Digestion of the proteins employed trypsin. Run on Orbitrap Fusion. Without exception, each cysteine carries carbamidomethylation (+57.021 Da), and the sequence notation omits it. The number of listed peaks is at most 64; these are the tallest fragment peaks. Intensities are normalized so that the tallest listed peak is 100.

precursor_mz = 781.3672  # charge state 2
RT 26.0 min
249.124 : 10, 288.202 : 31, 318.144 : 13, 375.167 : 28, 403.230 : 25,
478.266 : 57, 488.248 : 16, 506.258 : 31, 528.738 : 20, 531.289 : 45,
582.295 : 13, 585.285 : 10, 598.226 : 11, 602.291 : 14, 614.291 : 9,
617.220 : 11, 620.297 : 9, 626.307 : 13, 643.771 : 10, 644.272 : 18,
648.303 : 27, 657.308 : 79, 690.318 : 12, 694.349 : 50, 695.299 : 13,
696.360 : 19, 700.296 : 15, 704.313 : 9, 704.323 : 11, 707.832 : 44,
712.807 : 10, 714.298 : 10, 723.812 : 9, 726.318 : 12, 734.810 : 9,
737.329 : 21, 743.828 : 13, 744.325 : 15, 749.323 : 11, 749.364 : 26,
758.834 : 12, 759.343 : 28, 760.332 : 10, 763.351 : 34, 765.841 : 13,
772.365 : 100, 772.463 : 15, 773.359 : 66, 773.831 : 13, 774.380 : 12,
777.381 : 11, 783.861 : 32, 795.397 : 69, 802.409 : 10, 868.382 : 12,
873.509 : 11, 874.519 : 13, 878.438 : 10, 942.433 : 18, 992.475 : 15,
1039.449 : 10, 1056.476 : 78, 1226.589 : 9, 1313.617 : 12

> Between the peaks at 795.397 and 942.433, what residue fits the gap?
A difference of 147.036 is observed; it matches methionine (M) with oxidation, residue mass 147.035.

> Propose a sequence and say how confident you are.
FTSGINM(ox)TYQDIR
Assignment confidence: 99%

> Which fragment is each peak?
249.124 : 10 [b2], 288.202 : 31 [y2], 318.144 : 13 [b3-H2O], 375.167 : 28 [b4-H2O], 403.230 : 25 [y3],
478.266 : 57 [a5], 488.248 : 16 [b5-H2O], 506.258 : 31 [b5], 528.738 : 20 [y8++], 531.289 : 45 [y4],
582.295 : 13 [n/a], 585.285 : 10 [y9++], 598.226 : 11 [n/a], 602.291 : 14 [b6-H2O], 614.291 : 9 [n/a],
617.220 : 11 [n/a], 620.297 : 9 [b6], 626.307 : 13 [n/a], 643.771 : 10 [n/a], 644.272 : 18 [n/a],
648.303 : 27 [y11-H2O++], 657.308 : 79 [y11++], 690.318 : 12 [n/a], 694.349 : 50 [y5], 695.299 : 13 [n/a],
696.360 : 19 [n/a], 700.296 : 15 [n/a], 704.313 : 9 [n/a], 704.323 : 11 [n/a], 707.832 : 44 [y12++],
712.807 : 10 [n/a], 714.298 : 10 [n/a], 723.812 : 9 [n/a], 726.318 : 12 [n/a], 734.810 : 9 [n/a],
737.329 : 21 [n/a], 743.828 : 13 [n/a], 744.325 : 15 [n/a], 749.323 : 11 [b7-H2O], 749.364 : 26 [p-CH4SO++],
758.834 : 12 [n/a], 759.343 : 28 [n/a], 760.332 : 10 [n/a], 763.351 : 34 [n/a], 765.841 : 13 [n/a],
772.365 : 100 [p-H2O++], 772.463 : 15 [n/a], 773.359 : 66 [n/a], 773.831 : 13 [n/a], 774.380 : 12 [n/a],
777.381 : 11 [y6-H2O], 783.861 : 32 [n/a], 795.397 : 69 [y6], 802.409 : 10 [n/a], 868.382 : 12 [b8],
873.509 : 11 [n/a], 874.519 : 13 [n/a], 878.438 : 10 [y7-CH4SO], 942.433 : 18 [y7], 992.475 : 15 [y8-CH4SO],
1039.449 : 10 [y8-NH3], 1056.476 : 78 [y8], 1226.589 : 9 [y10], 1313.617 : 12 [y11]

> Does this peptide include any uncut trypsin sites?
There are none.

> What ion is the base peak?
You are looking at p-H2O++ at m/z 772.365, which corresponds to the whole peptide after loss of water.

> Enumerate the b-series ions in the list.
b2, b5, b6 and b8.